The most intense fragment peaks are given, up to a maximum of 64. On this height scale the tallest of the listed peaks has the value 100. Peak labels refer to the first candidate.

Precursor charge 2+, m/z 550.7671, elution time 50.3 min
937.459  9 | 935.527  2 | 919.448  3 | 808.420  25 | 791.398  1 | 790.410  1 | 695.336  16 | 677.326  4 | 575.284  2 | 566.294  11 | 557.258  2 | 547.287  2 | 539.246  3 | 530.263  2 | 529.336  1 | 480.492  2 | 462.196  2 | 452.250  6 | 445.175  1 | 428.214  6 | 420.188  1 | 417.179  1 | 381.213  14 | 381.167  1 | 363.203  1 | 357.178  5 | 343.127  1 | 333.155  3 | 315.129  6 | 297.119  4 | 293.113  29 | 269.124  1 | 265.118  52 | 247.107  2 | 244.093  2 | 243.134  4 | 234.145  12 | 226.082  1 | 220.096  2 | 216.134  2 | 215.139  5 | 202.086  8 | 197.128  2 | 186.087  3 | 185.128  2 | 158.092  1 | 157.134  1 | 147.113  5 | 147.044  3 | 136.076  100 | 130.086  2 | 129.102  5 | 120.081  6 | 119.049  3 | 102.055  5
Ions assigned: 136.076: imm. Y | 265.118: a2 | 293.113: b2 | 808.420: y7 | 695.336: y6 | 381.213: y3 | 234.145: y2 | 566.294: y5 | 937.459: y8 | 452.250: y4 | 428.214: internal IENA | 120.081: imm. F | 315.129: internal ENA | 215.139: internal EI-CO | 147.113: y1 | 129.102: y1-H2O | 357.178: internal IEN | 102.055: imm. E | 243.134: internal EI | 677.326: y6-H2O | 297.119: internal ENA-H2O | 919.448: y8-H2O | 333.155: internal NAF | 186.087: internal NA | 244.093: internal EN | 216.134: y2-H2O | 462.196: internal ENAF | 130.086: y1-NH3 | 790.410: y7-H2O | 791.398: y7-NH3 | 226.082: internal EN-H2O | 158.092: internal NA-CO | 420.188: internal NAFS | 363.203: y3-H2O
Peptide: YEIENAFSK (confidence 0.99)
Theoretical neutral mass: 1099.5186 Da | Precursor error: +1.0 ppm | Cleavages seen: 8 of 8 | Measured neutral mass: 1099.520 Da | Order not fixed by the main ion series: none

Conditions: Organism: Drosophila melanogaster. Digestion protease: trypsin. Instrument: Q Exactive; fragmentation: HCD.